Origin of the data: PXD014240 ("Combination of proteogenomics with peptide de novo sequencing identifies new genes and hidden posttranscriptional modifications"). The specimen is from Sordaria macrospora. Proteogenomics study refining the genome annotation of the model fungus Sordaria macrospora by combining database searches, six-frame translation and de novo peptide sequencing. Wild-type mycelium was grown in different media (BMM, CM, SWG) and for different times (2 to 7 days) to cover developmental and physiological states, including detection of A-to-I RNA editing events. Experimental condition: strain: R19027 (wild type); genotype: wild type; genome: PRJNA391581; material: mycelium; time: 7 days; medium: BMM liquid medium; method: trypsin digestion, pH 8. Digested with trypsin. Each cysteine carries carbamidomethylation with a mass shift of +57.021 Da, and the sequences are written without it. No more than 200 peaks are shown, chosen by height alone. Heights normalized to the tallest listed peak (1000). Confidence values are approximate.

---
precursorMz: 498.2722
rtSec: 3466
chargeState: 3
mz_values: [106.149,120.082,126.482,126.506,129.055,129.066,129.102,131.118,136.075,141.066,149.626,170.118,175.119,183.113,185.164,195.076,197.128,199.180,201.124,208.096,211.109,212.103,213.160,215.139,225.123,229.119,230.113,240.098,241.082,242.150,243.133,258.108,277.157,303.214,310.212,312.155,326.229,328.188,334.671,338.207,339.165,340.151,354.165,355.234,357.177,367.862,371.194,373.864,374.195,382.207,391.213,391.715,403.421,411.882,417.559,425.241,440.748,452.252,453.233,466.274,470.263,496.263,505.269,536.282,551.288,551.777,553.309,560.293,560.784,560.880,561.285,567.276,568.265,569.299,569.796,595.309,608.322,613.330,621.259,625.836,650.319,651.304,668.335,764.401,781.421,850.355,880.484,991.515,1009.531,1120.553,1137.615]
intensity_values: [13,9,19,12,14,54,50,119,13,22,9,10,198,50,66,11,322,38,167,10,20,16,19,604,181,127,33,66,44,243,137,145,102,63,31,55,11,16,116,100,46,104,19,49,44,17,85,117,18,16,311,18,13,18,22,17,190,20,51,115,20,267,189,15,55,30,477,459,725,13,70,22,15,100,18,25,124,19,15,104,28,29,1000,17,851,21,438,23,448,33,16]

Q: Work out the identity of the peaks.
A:
  136.08 immonium Y
  175.12 y1
  185.16 int(VI-CO)
  201.12 int(EV-CO)
  211.11 int(EV-H2O)
  213.16 int(VI)
  215.14 a2
  225.12 b2-H2O
  229.12 int(EV)
  230.11 int(QE-CO)
  240.10 int(QE-H2O)
  242.15 int(LQ)
  243.13 b2
  258.11 int(QE)
  277.16 y4++
  303.21 y2
  328.19 int(VID)
  334.67 y5++
  338.21 b3-H2O
  339.17 int(QEV-H2O)
  355.23 int(LLQ)
  357.18 int(QEV)
  371.19 int(LQE)
  382.21 y6-H2O++
  391.21 y6++
  391.72 y6++ M+1
  417.56 y10+++
  440.75 y7++
  466.27 y3
  470.26 int(LQEV)
  496.26 y8-H2O++
  505.27 y8++
  536.28 y4-NH3
  553.31 y4
  560.29 y9-H2O++
  560.78 y9-NH3++
  561.29 y9-NH3++ M+1
  569.30 y9++
  569.80 y9++ M+1
  595.31 b5-H2O
  625.84 y10++
  650.32 y5-H2O
  651.30 y5-NH3
  668.34 y5
  781.42 y6
  880.48 y7
  991.52 y8-H2O
  1009.53 y8
  1120.55 y9-NH3

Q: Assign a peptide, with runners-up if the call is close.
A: ELLQEVIDSYKR 0.99